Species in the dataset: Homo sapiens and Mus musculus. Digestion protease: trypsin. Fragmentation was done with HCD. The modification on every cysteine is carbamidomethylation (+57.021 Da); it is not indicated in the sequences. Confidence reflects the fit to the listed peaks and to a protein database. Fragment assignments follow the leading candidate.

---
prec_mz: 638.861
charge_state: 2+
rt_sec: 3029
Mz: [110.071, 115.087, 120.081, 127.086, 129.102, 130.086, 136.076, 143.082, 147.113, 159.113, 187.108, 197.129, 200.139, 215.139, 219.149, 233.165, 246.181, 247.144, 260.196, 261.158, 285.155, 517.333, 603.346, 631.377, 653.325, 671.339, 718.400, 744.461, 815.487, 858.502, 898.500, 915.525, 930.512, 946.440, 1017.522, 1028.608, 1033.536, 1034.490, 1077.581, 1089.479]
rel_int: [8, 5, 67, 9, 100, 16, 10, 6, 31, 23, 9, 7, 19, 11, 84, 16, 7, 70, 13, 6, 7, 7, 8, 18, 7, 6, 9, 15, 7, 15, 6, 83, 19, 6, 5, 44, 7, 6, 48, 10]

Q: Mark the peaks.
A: 120.08 is Imm-F, 129.10 is y1-H2O+, 130.09 is y1-NH3+, 147.11 is y1+, 200.14 is b2+, 260.20 is y2+, 603.35 is y10++, 815.49 is y7+, 930.51 is y8+, 1017.52 is b9+, 1077.58 is y9+

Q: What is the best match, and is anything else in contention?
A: {"AKFDAELLEIK": "99%"}
Further peaks fit a co-eluting peptide: VFIGNLNTAVVK (2+), giving 246.18 is y2+, 247.14 is b2+, 517.33 is y5+, 631.38 is y6+, 744.46 is y7+, 858.50 is y8+, 915.53 is y9+, 1028.61 is y10+